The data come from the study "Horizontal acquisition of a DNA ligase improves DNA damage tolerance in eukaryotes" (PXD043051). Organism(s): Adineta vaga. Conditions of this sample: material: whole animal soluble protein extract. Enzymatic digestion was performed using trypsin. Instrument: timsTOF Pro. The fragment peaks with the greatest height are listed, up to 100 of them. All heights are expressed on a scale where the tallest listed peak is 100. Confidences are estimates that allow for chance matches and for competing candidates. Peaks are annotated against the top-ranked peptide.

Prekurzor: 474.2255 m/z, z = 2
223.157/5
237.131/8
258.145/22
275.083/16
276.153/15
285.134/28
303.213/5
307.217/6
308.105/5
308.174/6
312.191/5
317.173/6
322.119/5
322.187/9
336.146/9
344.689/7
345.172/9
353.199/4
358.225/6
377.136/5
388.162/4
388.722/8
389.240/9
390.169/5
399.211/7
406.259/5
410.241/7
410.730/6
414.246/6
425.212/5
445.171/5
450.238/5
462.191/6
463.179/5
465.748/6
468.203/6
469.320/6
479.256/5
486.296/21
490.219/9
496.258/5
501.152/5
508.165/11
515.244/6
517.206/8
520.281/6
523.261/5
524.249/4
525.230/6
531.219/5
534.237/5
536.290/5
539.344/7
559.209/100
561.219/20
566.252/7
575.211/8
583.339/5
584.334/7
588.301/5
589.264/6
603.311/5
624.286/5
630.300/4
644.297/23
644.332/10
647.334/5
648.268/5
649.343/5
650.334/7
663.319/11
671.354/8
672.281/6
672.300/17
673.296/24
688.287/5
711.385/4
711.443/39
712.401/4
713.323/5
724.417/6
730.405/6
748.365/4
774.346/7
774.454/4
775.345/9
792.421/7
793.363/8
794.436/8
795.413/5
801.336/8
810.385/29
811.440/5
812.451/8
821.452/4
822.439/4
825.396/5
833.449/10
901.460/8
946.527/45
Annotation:
ion	m/z
y2 +EK	276.153
y3 +I	389.240
y5 +C[Carbamidomethyl]N	663.319
y6 +F	810.385
b2 +HF	285.134
b3 +C[Carbamidomethyl]	445.171
b4 +N	559.209
b5 +I	672.300
b6 +E	801.336
y2-H2O	258.145
y6-NH3	793.363
a5	644.297
internal-C[Carbamidomethyl]NIE	517.206
Proposed peptide: HFC[Carbamidomethyl]NIEK - probable
Intensity explained: 30%
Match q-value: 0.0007
Precursor neutral mass: 946.436 Da
Stretches of unproven order: none